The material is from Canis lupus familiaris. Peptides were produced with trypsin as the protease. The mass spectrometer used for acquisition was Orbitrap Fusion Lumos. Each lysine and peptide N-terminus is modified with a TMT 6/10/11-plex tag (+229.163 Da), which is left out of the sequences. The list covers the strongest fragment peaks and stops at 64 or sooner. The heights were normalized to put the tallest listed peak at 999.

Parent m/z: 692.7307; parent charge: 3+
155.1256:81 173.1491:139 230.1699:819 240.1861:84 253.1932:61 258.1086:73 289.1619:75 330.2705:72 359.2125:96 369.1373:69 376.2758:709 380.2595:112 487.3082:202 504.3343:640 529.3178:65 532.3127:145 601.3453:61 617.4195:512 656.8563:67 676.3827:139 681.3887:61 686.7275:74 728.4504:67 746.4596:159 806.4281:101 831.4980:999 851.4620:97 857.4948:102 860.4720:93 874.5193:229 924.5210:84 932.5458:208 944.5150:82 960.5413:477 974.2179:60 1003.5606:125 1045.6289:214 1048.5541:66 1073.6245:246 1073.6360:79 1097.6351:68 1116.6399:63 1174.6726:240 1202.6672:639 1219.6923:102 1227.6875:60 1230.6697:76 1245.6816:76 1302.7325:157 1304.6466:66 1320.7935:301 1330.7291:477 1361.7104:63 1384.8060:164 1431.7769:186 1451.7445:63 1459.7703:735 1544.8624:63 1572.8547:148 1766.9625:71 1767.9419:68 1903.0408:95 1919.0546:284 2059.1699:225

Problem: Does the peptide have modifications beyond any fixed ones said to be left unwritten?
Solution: None.

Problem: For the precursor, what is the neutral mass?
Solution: A neutral mass of 2075.170 Da follows from (m/z − 1.00728) × 3.

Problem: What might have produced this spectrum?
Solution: EKDELEQELQK
Chance of being right: 99%

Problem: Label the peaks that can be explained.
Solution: 376.2758 y1, 504.3343 y2, 617.4195 y3, 746.4596 y4, 874.5193 y5, 1003.5606 y6, 1116.6399 y7, 1245.6816 y8, 359.2125 b1, 831.4980 b3, 960.5413 b4, 1073.6245 b5, 1202.6672 b6, 1330.7291 b7, 1459.7703 b8, 1572.8547 b9, 487.3082 y2-NH3, 728.4504 y4-H2O, 857.4948 y5-NH3, 1227.6875 y8-H2O, 656.8563 b7-H2O++, 932.5458 a4, 1045.6289 a5, 1174.6726 a6, 1302.7325 a7, 1431.7769 a8, 1544.8624 a9, 686.7275 prec-H2O+++, 258.1086 EQ internal, 230.1699 whole tag

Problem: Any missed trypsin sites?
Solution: Total missed: 1 (after K2).